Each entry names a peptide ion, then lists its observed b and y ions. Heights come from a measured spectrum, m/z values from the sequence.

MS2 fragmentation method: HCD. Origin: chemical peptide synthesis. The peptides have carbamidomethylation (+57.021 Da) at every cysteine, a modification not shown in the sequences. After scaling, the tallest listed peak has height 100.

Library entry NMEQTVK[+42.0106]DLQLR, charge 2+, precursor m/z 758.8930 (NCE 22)
175.12,22 = y1
246.09,44 = b2
288.20,30 = y2
375.13,34 = b3
416.26,29 = y3
503.19,20 = b4
507.80,2 = y8^2+
529.35,14 = y4
571.83,9 = y9^2+
604.24,21 = b5
636.35,36 = y10^2+
644.37,53 = y5
701.87,12 = y11^2+
703.31,22 = b6
814.48,100 = y6
873.41,14 = b7
913.55,38 = y7
988.44,5 = b8
1014.59,66 = y8
1101.52,10 = b9
1142.65,48 = y9
1229.58,9 = b10
1271.70,31 = y10
1342.67,8 = b11

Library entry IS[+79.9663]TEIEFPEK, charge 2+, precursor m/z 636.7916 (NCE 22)
147.11,24 = y1
276.16,11 = y2
281.09,51 = b2
373.21,100 = y3
496.75,9 = y8^2+
511.18,25 = b4
520.28,79 = y4
624.26,15 = b5
649.32,90 = y5
753.31,15 = b6
762.40,71 = y6
891.45,44 = y7
900.38,11 = b7
992.49,65 = y8
1159.49,53 = y9

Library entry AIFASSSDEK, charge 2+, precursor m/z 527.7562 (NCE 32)
147.11,3 = y1
185.13,35 = b2
276.16,13 = y2
332.20,11 = b3
391.18,6 = y3
403.23,2 = b4
435.70,3 = y8^2+
478.21,8 = y4
565.25,15 = y5
652.28,58 = y6
723.32,49 = y7
870.38,100 = y8
983.47,1 = y9

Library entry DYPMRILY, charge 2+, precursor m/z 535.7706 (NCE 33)
182.08,16 = y1
279.10,5 = b2
295.17,4 = y2
396.73,59 = y6^2+
564.35,8 = y4
663.29,4 = b5
695.39,21 = y5
776.38,5 = b6
792.44,100 = y6
889.46,4 = b7

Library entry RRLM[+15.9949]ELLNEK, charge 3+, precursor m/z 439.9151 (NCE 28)
147.11,50 = y1
276.16,8 = y2
351.69,17 = b5^2+
408.23,33 = b6^2+
464.77,50 = b7^2+
503.28,17 = y4
521.79,100 = b8^2+
586.32,92 = b9^2+

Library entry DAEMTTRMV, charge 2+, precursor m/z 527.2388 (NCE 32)
118.09,5 = y1
187.07,59 = b2
249.13,5 = y2
304.17,3 = y5^2+
316.11,38 = b3
405.23,9 = y3
506.28,37 = y4
607.32,100 = y5
738.36,90 = y6
805.35,9 = b7
867.41,45 = y7